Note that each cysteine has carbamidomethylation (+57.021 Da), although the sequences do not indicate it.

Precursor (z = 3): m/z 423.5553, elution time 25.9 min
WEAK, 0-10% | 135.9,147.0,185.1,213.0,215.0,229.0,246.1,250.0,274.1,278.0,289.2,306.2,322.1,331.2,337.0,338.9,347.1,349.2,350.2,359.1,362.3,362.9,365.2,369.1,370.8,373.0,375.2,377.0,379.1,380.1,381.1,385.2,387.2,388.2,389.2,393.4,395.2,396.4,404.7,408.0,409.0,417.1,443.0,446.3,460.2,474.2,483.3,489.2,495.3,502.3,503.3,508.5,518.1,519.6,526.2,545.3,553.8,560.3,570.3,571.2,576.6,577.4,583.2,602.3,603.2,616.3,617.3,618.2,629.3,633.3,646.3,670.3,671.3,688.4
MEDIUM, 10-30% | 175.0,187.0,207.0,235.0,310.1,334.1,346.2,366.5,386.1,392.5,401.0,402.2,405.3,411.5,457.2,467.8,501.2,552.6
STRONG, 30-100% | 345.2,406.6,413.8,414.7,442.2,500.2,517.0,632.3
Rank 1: RPGSM(+15.99)GPIAPNR (prob. 90%); RP(+15.99)GSMGPIAPNR (prob. 5%)
Modified residues: oxidation on M5
Chemical formula: C52H89N19O16S
Mass error: -1.2 ppm
Matched intensity: 18%
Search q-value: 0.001
From protein: Large ribosomal subunit protein uL3 (rplC, A0A7V9ZA23)
Position in protein: 142-153
Taxon: Thermaerobacillus caldiproteolyticus
Precursor neutral mass: 1267.644 Da
Residues the ladder does not order: R1-M5
Fragment assignments (first sequence):
| m/z | ion |
|---|---|
| 175.0 | y(1) |
| 289.2 | y(2) |
| 386.1 | y(3) |
| 457.2 | y(4) |
| 570.3 | y(5) |
| 334.1 | y(6)++ |
| 545.3 | b(5) |
| 602.3 | b(6) |
| 406.6 | b(8)++ |
| 442.2 | b(9)++ |
| 380.1 | b(4)-H2O |
| 387.2 | y(3) 13C |

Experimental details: The material is from Thermaerobacillus caldiproteolyticus. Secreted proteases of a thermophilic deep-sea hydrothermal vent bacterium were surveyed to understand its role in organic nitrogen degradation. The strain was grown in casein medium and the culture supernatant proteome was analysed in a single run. Conditions of this sample: strain: 1A02591; material: culture supernatant (secretome); medium: casein medium (0.3% casein, 0.2% yeast extract, artificial seawater, pH 7.5); time: 12 h growth at 55°C; extract: TCA/acetone precipitated proteins, trypsin digest; genome: JAEILW000000000. Protease: trypsin. Setup: LTQ Orbitrap Elite, CID. Low-resolution MS/MS; allow 0.5 m/z on fragment masses.